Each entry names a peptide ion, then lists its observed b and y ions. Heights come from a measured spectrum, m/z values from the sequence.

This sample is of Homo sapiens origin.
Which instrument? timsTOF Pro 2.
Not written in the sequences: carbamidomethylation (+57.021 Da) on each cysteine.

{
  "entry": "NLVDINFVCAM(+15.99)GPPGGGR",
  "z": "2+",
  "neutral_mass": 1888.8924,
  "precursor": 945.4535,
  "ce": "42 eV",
  "data": {"442.230": [716, "b4"], "443.236": [1000, "y5"], "669.357": [865, "b6"], "744.346": [946, "y8"], "975.414": [351, "y10"], "1221.550": [729, "y12"], "1335.593": [135, "y13"]}
}

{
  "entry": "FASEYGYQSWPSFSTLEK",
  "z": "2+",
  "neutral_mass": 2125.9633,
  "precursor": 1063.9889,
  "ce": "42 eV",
  "data": {"276.155": [406, "y2"], "389.239": [585, "y3"], "577.319": [528, "y5"], "598.251": [434, "b5"], "655.272": [283, "b6"], "724.388": [396, "y6"], "811.420": [642, "y7"], "818.336": [358, "b7"], "908.472": [1000, "y8"], "946.394": [264, "b8"], "1033.426": [594, "b9"], "1094.552": [226, "y9"], "1181.584": [802, "y10"], "1219.505": [406, "b10"], "1309.642": [189, "y11"], "1472.706": [113, "y12"], "1550.659": [113, "b13"]}
}

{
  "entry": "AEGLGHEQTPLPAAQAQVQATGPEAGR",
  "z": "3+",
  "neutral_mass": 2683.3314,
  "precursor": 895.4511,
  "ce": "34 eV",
  "data": {"232.140": [604, "y2"], "303.178": [646, "y3"], "443.723": [431, "y9^2"], "493.257": [466, "y10^2"], "529.273": [535, "y5"], "557.286": [896, "y11^2"], "565.273": [629, "b6"], "567.283": [448, "b11^2"], "586.294": [879, "y6"], "592.805": [388, "y12^2"], "615.809": [750, "b12^2"], "651.328": [698, "b13^2"], "656.834": [483, "y13^2"], "686.846": [466, "b14^2"], "687.342": [854, "y7"], "692.352": [535, "y14^2"], "750.876": [681, "b15^2"], "758.379": [1000, "y8"], "776.397": [767, "y16^2"], "786.394": [491, "b16^2"], "822.374": [207, "b8"], "850.424": [664, "b17^2"], "881.466": [672, "y18^2"], "886.438": [500, "y9"], "899.958": [965, "b18^2"], "923.422": [354, "b9"], "963.987": [983, "b19^2"], "985.506": [405, "y10"], "999.506": [604, "b20^2"], "1020.474": [86, "b10"], "1050.029": [509, "b21^2"], "1078.540": [526, "b22^2"], "1113.565": [879, "y11"], "1133.559": [371, "b11"], "1157.580": [500, "y23^2"], "1184.602": [345, "y12"], "1191.588": [207, "b24^2"], "1227.106": [302, "b25^2"], "1230.611": [207, "b12"], "1312.660": [414, "y13"], "1372.686": [172, "b14"], "1383.698": [86, "y14"], "1551.787": [233, "y16"], "1571.781": [86, "b16"], "1699.840": [103, "b17"]}
}